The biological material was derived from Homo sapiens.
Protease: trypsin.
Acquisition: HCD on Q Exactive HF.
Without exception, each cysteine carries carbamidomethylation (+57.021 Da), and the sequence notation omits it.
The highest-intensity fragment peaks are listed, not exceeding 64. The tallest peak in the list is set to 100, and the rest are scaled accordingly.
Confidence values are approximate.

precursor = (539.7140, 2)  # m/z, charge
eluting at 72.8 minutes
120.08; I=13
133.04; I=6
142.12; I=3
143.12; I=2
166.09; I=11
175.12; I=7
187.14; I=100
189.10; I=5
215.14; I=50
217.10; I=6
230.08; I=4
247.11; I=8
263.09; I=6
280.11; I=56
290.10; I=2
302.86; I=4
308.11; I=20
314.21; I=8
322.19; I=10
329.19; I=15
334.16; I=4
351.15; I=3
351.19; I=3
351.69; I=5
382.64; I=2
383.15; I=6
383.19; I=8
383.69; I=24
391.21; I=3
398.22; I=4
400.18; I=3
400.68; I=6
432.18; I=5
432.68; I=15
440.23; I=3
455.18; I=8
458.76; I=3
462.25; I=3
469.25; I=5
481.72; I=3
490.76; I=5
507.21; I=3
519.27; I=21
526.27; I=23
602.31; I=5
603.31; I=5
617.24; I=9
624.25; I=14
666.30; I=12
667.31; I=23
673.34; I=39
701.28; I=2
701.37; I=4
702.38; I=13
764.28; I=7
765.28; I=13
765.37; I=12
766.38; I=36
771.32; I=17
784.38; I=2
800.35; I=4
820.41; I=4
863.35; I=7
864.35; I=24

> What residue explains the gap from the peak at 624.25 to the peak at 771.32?
Peak-to-peak difference 147.07; matches phenylalanine (F), residue mass 147.07.

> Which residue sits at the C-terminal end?
The residue is arginine (R).

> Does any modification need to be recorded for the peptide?
Yes. To be listed: phosphorylation on S6.

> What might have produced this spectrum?
CFFGAS(ph)PGR [99%]

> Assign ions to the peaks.
175.12 [y1 +R], 329.19 [y3 +PG], 624.25 [y6 +GAS(ph)], 771.32 [y7 +F], 308.11 [b2 +CF], 455.18 [b3 +F], 398.22 [y4-H3PO4], 469.25 [y5-H3PO4], 526.27 [y6-H3PO4], 673.34 [y7-H3PO4], 820.41 [y8-H3PO4], 290.10 [b2-H2O], 133.04 [a1], 280.11 [a2], 120.08 [immonium F]

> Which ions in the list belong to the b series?
b2 and b3.

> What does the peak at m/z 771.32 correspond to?
The m/z 771.32 peak is y7, meaning the last 7 residues (FGASPGR), charge 1+.